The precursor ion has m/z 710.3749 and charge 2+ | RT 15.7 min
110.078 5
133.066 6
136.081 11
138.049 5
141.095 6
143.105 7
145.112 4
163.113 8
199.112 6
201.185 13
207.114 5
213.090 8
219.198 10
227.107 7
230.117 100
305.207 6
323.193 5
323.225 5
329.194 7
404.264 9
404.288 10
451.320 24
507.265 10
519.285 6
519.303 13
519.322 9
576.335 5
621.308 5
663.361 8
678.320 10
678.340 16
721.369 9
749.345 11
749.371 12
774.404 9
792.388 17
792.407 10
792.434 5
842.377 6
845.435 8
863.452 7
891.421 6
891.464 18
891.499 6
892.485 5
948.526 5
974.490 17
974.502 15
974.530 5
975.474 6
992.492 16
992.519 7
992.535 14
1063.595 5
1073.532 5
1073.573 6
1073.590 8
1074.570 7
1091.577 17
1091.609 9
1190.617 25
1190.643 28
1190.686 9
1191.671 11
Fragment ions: 213.090: y2-NH3 | 230.117: y2 | 404.288: b1 | 519.303: b2 | 576.335: b3 | 663.361: b4 | 774.404: b5-H2O | 792.407: b5 | 891.464: b6 | 974.502: b7-H2O | 992.519: b7 | 1063.595: a8 | 1073.573: b8-H2O | 1074.570: b8-H2O M+1 | 1091.577: b8 | 1190.643: b9
Suggested sequence: [+304.2054]-VDGSEVTVVPN (confidence 0.99)
Mods: an iTRAQ 8-plex tag on the N-terminus | Formula: C54[13C]7H102N15[15N]O22 | Calculated mass: 1418.7560 Da | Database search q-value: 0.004 | Taxon: Arachis hypogaea | Measured neutral mass: 1418.735 Da | Order not fixed by the main ion series: P10-N11

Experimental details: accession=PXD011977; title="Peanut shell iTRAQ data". This one is from Arachis hypogaea. Recorded for this sample: run type: fraction series; material: shell; extract: high-pH reversed-phase peptide fraction; itraq channels: mixed treatment conditions. The digestion used trypsin. These spectra were measured on TripleTOF 5600.